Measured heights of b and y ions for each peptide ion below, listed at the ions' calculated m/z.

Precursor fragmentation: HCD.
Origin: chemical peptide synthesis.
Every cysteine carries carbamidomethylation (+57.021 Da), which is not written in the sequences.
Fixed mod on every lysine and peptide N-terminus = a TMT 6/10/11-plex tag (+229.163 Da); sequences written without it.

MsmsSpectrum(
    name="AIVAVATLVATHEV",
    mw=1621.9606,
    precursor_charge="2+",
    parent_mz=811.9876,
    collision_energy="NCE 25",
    ions=[
    (301.207,4,"b1"),
    (384.188,27,"y3"),
    (414.291,9,"b2"),
    (485.235,17,"y4"),
    (513.360,8,"b3"),
    (556.273,16,"y5"),
    (584.397,5,"b4"),
    (655.341,5,"y6"),
    (683.465,10,"b5"),
    (688.927,23,"b12++"),
    (753.448,100,"b13++"),
    (754.502,11,"b6"),
    (768.425,8,"y7"),
    (855.550,9,"b7"),
    (940.510,4,"y9"),
    (968.634,8,"b8"),
    (1067.703,15,"b9"),
    (1138.740,14,"b10"),
    (1209.684,4,"y12"),
    (1239.787,12,"b11")
]
)

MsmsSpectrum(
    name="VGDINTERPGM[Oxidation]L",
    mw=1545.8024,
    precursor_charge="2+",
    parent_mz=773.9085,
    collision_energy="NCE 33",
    ions=[
    (279.137,4,"y2"),
    (329.239,41,"b1"),
    (336.159,1,"y3"),
    (386.260,7,"b2"),
    (433.212,23,"y4"),
    (501.287,100,"b3"),
    (557.806,57,"b8++"),
    (589.313,9,"y5"),
    (614.371,10,"b4"),
    (634.843,4,"b10++"),
    (708.361,14,"b11++"),
    (718.355,2,"y6"),
    (728.414,15,"b5"),
    (819.403,3,"y7"),
    (829.462,7,"b6"),
    (933.446,5,"y8"),
    (958.504,14,"b7"),
    (1046.530,24,"y9"),
    (1114.605,3,"b8"),
    (1218.578,12,"y11")
]
)

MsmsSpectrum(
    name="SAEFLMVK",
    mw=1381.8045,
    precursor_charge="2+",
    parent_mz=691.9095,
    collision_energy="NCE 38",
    ions=[
    (317.202,45,"b1"),
    (360.238,17,"y4++"),
    (376.276,100,"y1"),
    (388.239,31,"b2"),
    (475.344,50,"y2"),
    (517.282,73,"b3"),
    (606.385,47,"y3"),
    (664.350,59,"b4"),
    (719.469,25,"y4"),
    (777.434,59,"b5"),
    (866.537,18,"y5"),
    (908.475,40,"b6"),
    (995.580,8,"y6"),
    (1007.543,16,"b7"),
    (1066.617,9,"y7")
]
)

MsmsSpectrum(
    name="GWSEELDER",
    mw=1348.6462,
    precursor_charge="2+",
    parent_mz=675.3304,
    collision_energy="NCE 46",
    ions=[
    (175.119,75,"y1"),
    (287.192,28,"b1"),
    (304.162,100,"y2"),
    (419.188,3,"y3"),
    (473.271,15,"b2"),
    (560.303,16,"b3"),
    (689.346,24,"b4"),
    (818.388,13,"b5"),
    (877.390,2,"y7"),
    (1046.499,2,"b7")
]
)

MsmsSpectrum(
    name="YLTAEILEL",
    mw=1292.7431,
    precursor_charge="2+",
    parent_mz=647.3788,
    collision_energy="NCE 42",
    ions=[
    (132.102,10,"y1"),
    (261.145,2,"y2"),
    (393.234,18,"b1"),
    (506.318,16,"b2"),
    (607.365,21,"b3"),
    (678.402,35,"b4"),
    (807.445,100,"b5"),
    (920.529,14,"b6"),
    (1033.613,1,"b7")
]
)

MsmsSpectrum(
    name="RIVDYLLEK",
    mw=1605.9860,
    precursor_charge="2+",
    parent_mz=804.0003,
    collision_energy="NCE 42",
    ions=[
    (357.229,7,"b4++"),
    (376.276,64,"y1"),
    (386.271,39,"b1"),
    (499.355,7,"b2"),
    (505.318,26,"y2"),
    (598.424,8,"b3"),
    (618.402,16,"y3"),
    (713.451,100,"b4"),
    (876.514,8,"b5"),
    (894.550,31,"y5"),
    (1102.682,7,"b7")
]
)